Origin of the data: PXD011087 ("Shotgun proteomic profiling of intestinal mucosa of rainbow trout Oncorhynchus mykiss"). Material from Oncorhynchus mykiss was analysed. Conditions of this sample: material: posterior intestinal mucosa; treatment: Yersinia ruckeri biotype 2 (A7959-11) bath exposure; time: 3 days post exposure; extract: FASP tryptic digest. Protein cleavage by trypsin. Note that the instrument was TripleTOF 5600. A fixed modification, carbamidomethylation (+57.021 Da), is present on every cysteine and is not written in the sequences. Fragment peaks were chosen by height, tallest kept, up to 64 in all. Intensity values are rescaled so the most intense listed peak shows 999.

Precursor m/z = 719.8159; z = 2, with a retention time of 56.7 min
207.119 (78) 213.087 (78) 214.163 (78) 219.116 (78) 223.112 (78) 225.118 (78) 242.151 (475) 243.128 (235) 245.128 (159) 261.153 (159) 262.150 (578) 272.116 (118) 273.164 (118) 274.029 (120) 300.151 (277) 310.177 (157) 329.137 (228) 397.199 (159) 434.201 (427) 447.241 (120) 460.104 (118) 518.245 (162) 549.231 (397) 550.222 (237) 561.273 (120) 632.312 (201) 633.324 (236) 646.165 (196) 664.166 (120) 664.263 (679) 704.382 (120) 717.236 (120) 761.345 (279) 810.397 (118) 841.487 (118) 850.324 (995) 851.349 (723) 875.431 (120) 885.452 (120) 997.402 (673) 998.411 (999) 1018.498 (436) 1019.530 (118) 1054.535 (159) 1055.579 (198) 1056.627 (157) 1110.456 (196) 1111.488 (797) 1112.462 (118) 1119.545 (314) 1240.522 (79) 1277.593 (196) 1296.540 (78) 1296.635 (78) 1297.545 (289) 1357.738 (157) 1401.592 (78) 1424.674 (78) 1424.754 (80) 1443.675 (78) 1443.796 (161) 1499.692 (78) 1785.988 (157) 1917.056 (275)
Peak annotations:
y2-NH3 245.13
y2 262.15
y4 434.20
internal LFW 447.24
y5 549.23
y6 664.26
y7 850.32
y8 997.40
y11 1296.54
Rank 1: AAGELFWDDGDSR
Estimated probability: 99%
Formula: C62H87N17O23
Monoisotopic mass: 1437.6161 Da
Error: +0.8 ppm
Bonds covered: 7 of 12
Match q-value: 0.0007
Observed mass: 1437.617 Da